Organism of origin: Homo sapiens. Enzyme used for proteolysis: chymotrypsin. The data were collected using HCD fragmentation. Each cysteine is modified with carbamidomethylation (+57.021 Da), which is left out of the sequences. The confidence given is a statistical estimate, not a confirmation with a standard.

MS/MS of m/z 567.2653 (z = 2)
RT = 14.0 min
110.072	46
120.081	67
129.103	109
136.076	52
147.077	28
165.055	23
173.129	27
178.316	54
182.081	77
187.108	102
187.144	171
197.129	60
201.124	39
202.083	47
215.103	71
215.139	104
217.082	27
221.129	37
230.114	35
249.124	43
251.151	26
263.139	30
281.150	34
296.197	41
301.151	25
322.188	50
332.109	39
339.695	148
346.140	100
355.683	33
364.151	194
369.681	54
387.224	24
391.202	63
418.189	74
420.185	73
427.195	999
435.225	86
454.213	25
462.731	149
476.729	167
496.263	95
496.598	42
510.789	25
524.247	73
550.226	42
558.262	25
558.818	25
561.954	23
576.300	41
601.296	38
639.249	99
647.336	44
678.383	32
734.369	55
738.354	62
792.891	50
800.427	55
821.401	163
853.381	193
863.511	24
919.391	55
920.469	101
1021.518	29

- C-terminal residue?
  Y (tyrosine).

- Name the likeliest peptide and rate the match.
  * TLDRDHDVY	99%

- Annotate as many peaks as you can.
  * 427.195 = b7^2+
* 853.381 = b7
* 187.144 = a2
* 476.729 = b8^2+
* 215.139 = b2
* 187.108 = int(DV-CO)
* 182.081 = y1
* 418.189 = b7-H2O^2+
* 215.103 = int(DV)
* 738.354 = b6
* 197.129 = b2-H2O
* 919.391 = y7
* 369.681 = b6^2+
* 136.076 = Y immonium
* 110.072 = H immonium
* 601.296 = b5
* 281.150 = y2
* 263.139 = y2-H2O
* 558.262 = precursor-H2O^2+
* 301.151 = b5^2+

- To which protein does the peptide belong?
  Angiopoietin-related protein 2 (ANGPTL2, Q9UKU9), residues 418 to 426.

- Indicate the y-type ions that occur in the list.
  y1, y2 and y7.

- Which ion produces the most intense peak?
  The peak at m/z 427.195 is b7^2+: the first 7 residues (TLDRDHD), charge 2+.

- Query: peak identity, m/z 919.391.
  The peak at m/z 919.391 comes from y7, that is, the last 7 residues (DRDHDVY), charge 1+.